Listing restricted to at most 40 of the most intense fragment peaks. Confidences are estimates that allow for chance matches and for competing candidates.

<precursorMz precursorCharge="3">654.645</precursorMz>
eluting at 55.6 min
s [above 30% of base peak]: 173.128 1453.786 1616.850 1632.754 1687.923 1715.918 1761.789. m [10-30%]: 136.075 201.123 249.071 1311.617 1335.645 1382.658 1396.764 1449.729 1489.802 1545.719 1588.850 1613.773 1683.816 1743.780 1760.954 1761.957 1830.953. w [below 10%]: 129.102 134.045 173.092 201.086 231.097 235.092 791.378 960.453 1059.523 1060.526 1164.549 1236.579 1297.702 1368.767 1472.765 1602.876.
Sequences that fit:
#1 SLESYAFNMKATVEDEK (fairly confident)
Modifications: none; Matched intensity: 40%; Bonds covered: 7 of 16; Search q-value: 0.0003; Taxon: Bos taurus; Measured neutral mass: 1960.913 Da; Residues whose order the peaks leave open: S1-L2, N8-K10, A11-K17
Peaks accounted for: 791.378 [y7]; 1164.549 [y10 +NMK]; 1311.617 [y11 +F]; 1382.658 [y12 +A]; 1545.719 [y13 +Y]; 1632.754 [y14 +S]; 1761.789 [y15 +E]; 201.123 [b2 +SL]; 129.102 [y1-H2O]; 1743.780 [y15-H2O]; 173.128 [a2]; 136.075 [imm Y]
Apparently also in the isolation window: SRPGLGEPRFISVGYVDD (3+), giving 134.045 [y1]; 249.071 [y2]; 1297.702 [b12]; 1396.764 [b13]; 1453.786 [b14]; 1616.850 [b15]; 1715.918 [b16]; 1830.953 [b17]

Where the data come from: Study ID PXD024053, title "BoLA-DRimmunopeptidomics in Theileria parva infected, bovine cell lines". Sample organism: Bos taurus. The peptides under study were measured in the absence of a protease digestion step.